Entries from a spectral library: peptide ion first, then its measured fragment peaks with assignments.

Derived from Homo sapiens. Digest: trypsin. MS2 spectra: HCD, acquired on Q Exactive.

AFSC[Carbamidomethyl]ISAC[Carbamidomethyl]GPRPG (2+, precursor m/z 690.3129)
97.171 | 718; 103.022 | 240; 116.016 | 236; 116.820 | 174; 120.081 | 346 (F immonium)
123.989 | 343; 133.043 | 1194 (C(cam) immonium); 134.993 | 246; 135.048 | 305; 136.076 | 247
140.335 | 147; 151.711 | 158; 155.725 | 163; 160.043 | 285; 166.313 | 153
175.121 | 249; 177.003 | 544; 178.053 | 2805; 179.048 | 184; 191.118 | 872 (a(2))
192.013 | 163; 201.124 | 189; 210.025 | 10000; 210.041 | 266; 212.021 | 333
212.041 | 292; 219.113 | 632 (b(2)); 221.071 | 181; 236.041 | 1647; 239.040 | 175
246.126 | 210; 248.069 | 318; 249.988 | 255; 262.669 | 187; 267.997 | 232
281.532 | 212; 311.045 | 380; 313.077 | 1206; 315.073 | 165; 343.032 | 246
349.985 | 313; 366.018 | 1251; 367.017 | 804; 413.658 | 160; 429.496 | 392
431.259 | 208; 438.308 | 170; 470.011 | 221; 483.266 | 662 (y(5)); 562.276 | 169
639.597 | 168; 643.293 | 612 (y(6)); 673.339 | 210; 714.331 | 763 (y(7)); 801.364 | 2966 (y(8))
906.434 | 352; 914.448 | 717 (y(9)); 987.108 | 188; 1001.926 | 191; 1161.493 | 753 (y(11))
1195.812 | 202
Probability correct: 0.99

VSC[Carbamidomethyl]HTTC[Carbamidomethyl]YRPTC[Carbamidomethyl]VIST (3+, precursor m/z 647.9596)
171.076 | 4558; 187.107 | 334 (b(2)); 189.087 | 6201 (y(2)-H2O); 201.123 | 938 (int IS); 207.097 | 6396 (y(2))
210.025 | 383; 284.159 | 555; 298.097 | 478 (int C[Carbamidomethyl]H); 329.127 | 799 (b(3)-H2O); 456.202 | 1013 (a(4))
458.204 | 319 (int PTC[Carbamidomethyl]V); 484.196 | 1031 (b(4)); 493.208 | 451; 499.212 | 798; 499.546 | 823
567.232 | 419 (b(5)-H2O); 575.247 | 359; 583.249 | 657 (b(9)++); 585.244 | 910 (b(5)); 589.245 | 429
638.782 | 612; 668.285 | 331 (b(6)-H2O); 669.263 | 693; 673.293 | 667 (b(11)-H2O++); 682.297 | 891 (b(11)++)
686.295 | 409 (b(6)); 690.803 | 353; 695.317 | 427; 698.778 | 569; 707.803 | 723
712.781 | 502; 716.807 | 3774; 718.795 | 618; 730.299 | 326; 731.301 | 334
739.312 | 610; 740.302 | 1036; 748.314 | 2207; 752.344 | 388; 753.307 | 2281 (b(12)-H2O++)
762.312 | 10000 (b(12)++); 766.342 | 2115; 788.843 | 839; 797.849 | 3843; 802.840 | 1256 (b(13)-H2O++)
811.846 | 6362 (b(13)++); 854.391 | 518; 854.893 | 636; 855.384 | 339; 859.380 | 505 (b(14)-H2O++)
868.389 | 1383 (b(14)++); 902.897 | 350 (b(15)-H2O++); 903.899 | 360; 1009.380 | 397 (b(8)); 1010.457 | 427
1038.449 | 600; 1040.428 | 448; 1111.507 | 650; 1123.531 | 344; 1139.496 | 828
1151.530 | 530; 1165.485 | 812 (b(9)); 1224.593 | 396; 1252.585 | 659
Probability correct: 0.99

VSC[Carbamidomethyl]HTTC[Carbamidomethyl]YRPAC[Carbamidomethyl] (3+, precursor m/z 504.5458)
104.794 | 684; 105.066 | 2585; 110.071 | 8135 (H immonium); 111.093 | 674; 112.087 | 961 (R-NH3 immonium)
114.254 | 616; 116.017 | 1360; 129.102 | 2920; 132.117 | 633; 133.043 | 5757 (C(cam) immonium)
136.076 | 2585 (Y immonium); 142.013 | 693; 159.113 | 3860 (a(2)); 162.021 | 1223; 163.433 | 683
167.056 | 731; 175.119 | 3538; 179.049 | 4548 (y(1)); 187.107 | 1420 (b(2)); 194.371 | 667
208.980 | 872; 231.736 | 598; 237.124 | 2688; 239.114 | 2268 (int HT); 248.069 | 1362 (int SC[Carbamidomethyl])
267.999 | 656; 276.110 | 2340; 297.976 | 720; 298.097 | 4885 (int C[Carbamidomethyl]H); 299.062 | 2549
300.061 | 2805; 301.058 | 2598; 335.149 | 733; 338.981 | 1506; 347.138 | 4575 (b(3))
383.009 | 3218; 385.129 | 3569 (int SC[Carbamidomethyl]H); 406.109 | 692; 459.002 | 912; 476.211 | 851
486.177 | 1195 (int SC[Carbamidomethyl]HT); 495.178 | 836; 497.221 | 927; 506.220 | 6953; 509.214 | 1031
536.233 | 944; 565.236 | 1323; 569.213 | 769; 574.242 | 6030 (b(9)-H2O++); 583.249 | 4932 (b(9)++)
654.762 | 825; 666.305 | 5391 (y(5)); 688.765 | 764; 697.774 | 4084 (y(11)-H2O++); 706.773 | 4729 (y(11)++)
800.406 | 776; 826.326 | 5439 (y(6)); 918.329 | 739; 927.383 | 8750 (y(7)); 1028.432 | 10000 (y(8))
1030.414 | 2357; 1147.466 | 861 (b(9)-H2O); 1165.479 | 3638 (b(9)); 1432.162 | 715
Probability correct: 0.99

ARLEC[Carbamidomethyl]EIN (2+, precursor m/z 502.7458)
70.066 | 4072; 72.082 | 3054; 74.061 | 1015; 84.045 | 1442 (E-H2O immonium); 84.081 | 981
86.097 | 10000 (L/I immonium); 86.102 | 312; 87.056 | 2125 (N immonium); 88.022 | 297; 88.040 | 917
92.017 | 271; 97.171 | 1109; 102.056 | 1604 (E immonium); 110.071 | 364; 112.087 | 257 (R-NH3 immonium)
115.087 | 893; 116.016 | 833; 120.081 | 1150; 129.102 | 2888; 130.086 | 273
133.044 | 2939 (C(cam) immonium); 133.061 | 9546 (y(1)); 136.076 | 702; 147.113 | 262; 162.022 | 204
167.055 | 1144; 175.119 | 1348; 179.048 | 1242; 197.128 | 392; 199.072 | 266
199.536 | 201; 200.139 | 211; 231.080 | 249; 234.124 | 695; 237.124 | 446
246.146 | 475 (y(2)); 290.080 | 318; 299.061 | 2494; 320.671 | 208; 322.188 | 301
329.651 | 256; 335.151 | 230; 344.976 | 252; 359.028 | 327; 366.181 | 206
415.037 | 477; 432.204 | 335; 447.232 | 303; 470.273 | 1486 (b(4)); 509.208 | 251
519.215 | 293; 539.294 | 278; 600.312 | 222; 622.323 | 296; 630.304 | 1064 (b(5))
653.263 | 238; 658.298 | 285; 694.315 | 335; 731.350 | 1589 (a(6)); 759.222 | 359
759.346 | 5483 (b(6)); 807.404 | 418; 844.430 | 844 (a(7)); 872.425 | 826 (b(7))
Probability correct: 0.90